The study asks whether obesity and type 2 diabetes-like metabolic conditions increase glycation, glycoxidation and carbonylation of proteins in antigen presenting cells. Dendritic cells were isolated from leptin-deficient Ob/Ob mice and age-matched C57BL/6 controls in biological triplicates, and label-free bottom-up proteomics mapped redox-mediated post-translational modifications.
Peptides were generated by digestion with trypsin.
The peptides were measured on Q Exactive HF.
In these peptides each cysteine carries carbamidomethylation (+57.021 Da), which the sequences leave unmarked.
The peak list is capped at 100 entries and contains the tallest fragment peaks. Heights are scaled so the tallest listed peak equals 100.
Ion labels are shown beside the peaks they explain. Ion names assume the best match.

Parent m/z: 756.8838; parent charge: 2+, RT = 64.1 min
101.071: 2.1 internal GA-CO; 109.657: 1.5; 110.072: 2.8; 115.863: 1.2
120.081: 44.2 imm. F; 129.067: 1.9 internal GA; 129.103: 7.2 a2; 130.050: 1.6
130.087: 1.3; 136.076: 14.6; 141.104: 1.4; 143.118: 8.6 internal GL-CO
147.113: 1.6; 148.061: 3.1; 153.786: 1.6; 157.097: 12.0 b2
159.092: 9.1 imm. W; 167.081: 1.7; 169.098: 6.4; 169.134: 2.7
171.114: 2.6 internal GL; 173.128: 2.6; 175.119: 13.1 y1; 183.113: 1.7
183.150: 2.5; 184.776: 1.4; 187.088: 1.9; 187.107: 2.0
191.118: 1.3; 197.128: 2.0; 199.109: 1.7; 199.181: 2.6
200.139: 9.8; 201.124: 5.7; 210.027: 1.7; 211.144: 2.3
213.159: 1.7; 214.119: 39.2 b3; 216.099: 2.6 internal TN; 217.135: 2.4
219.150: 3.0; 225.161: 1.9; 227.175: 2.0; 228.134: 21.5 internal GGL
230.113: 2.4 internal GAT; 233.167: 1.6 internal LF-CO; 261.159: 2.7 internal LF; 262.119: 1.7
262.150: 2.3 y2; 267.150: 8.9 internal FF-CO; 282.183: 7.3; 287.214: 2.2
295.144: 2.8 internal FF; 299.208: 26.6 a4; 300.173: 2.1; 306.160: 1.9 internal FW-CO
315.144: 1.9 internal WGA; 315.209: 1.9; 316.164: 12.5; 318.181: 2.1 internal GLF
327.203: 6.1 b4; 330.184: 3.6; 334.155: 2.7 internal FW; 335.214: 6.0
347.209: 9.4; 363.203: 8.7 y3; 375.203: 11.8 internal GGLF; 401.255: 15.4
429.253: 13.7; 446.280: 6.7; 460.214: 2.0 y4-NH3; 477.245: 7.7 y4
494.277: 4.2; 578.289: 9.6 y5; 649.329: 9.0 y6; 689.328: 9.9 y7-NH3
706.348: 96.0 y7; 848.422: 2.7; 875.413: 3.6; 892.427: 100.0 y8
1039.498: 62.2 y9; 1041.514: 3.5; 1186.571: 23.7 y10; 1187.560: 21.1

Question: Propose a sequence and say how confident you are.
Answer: VGGLFFWGATNTSR
Confidence: high, 99%
Could also be: -

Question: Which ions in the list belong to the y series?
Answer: y1, y2, y3, y4, y5, y6, y7, y8, y9 and y10.

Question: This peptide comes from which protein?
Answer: Protein RCC2 (Rcc2, Q8BK67), residues 400 to 413.

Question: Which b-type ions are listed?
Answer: b2, b3 and b4.